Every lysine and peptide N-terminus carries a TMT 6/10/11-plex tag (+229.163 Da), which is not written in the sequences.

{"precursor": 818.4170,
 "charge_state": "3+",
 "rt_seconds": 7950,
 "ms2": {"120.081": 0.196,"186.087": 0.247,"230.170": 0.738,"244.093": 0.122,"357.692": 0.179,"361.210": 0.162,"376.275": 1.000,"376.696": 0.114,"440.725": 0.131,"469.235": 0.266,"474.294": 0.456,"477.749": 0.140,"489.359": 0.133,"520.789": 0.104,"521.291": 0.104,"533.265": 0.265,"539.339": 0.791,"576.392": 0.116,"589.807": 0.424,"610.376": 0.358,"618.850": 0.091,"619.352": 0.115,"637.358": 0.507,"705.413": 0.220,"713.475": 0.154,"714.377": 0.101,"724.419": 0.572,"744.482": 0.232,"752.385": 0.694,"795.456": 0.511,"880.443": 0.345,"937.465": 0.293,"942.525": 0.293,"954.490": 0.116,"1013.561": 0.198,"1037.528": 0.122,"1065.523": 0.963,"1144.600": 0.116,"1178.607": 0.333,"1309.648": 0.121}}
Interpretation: MLYDQGQLMMAFANAYK
Chance of being right: 99%
Chemical formula: C105[13C]8H175N23[15N]2O29S3 | Theoretical neutral mass: 2452.2359 Da | Error: -2.7 ppm | Matched intensity: 76% | Order taken from the database: none
Annotation:
y_1+ 376.275
y_2+ 539.339
y_3+ 610.376
y_4+ 724.419
y_5+ 795.456
y_6+ 942.525
y_7+ 1013.561
y_8+ 1144.600
b_1+ 361.210
b_2+ 474.294
b_3+ 637.358
b_4+ 752.385
b_5+ 880.443
b_6+ 937.465
b_7+ 1065.523
b_8+ 1178.607
b_9+ 1309.648
b_3-H2O+ 619.352
a_7+ 1037.528
internal QG 186.087
internal DQ 244.093
imm F 120.081
whole tag 230.170

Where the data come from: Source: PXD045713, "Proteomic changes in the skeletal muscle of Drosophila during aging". Species of origin: Drosophila melanogaster. Sample details: run type: fraction series; strain: w1118; material: thorax (skeletal muscle), male; mixed conditions: age 1 week and 8 weeks; fraction: 15. The peptides come from proteins digested with trypsin. Acquisition details: instrument Orbitrap Fusion, fragmentation HCD.